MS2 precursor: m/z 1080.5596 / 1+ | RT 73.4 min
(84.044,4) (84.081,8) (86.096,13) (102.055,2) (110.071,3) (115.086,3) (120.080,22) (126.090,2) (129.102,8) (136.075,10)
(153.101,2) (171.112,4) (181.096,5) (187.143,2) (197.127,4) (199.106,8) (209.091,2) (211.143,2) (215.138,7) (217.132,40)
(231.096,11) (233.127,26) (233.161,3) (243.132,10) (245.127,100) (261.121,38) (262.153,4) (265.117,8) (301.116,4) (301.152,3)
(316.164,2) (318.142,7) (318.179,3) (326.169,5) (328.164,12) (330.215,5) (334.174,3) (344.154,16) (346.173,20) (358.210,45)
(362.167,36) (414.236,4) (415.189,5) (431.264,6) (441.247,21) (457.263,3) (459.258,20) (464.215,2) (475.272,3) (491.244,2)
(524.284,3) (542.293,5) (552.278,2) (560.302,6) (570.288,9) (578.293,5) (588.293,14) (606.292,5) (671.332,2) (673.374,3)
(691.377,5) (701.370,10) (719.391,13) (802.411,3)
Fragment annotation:
245.127: b2
358.210: b3
217.132: a2
120.080: immonium F
441.247: b4-H2O
459.258: b4
588.293: b5
86.096: immonium L/I
231.096: TE internal
243.132: EI internal
570.288: b5-H2O
215.138: IT internal
431.264: a4
330.215: a3
197.127: IT-H2O internal
84.044: immonium E-H2O
457.263: ITEI internal
187.143: IT-CO internal
102.055: immonium E
Call: PFITEIFDV - likely
Measured neutral mass: 1079.552 Da

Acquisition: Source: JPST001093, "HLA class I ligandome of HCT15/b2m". Source species: Homo sapiens. No protease was added before measurement. Instrument | Q Exactive.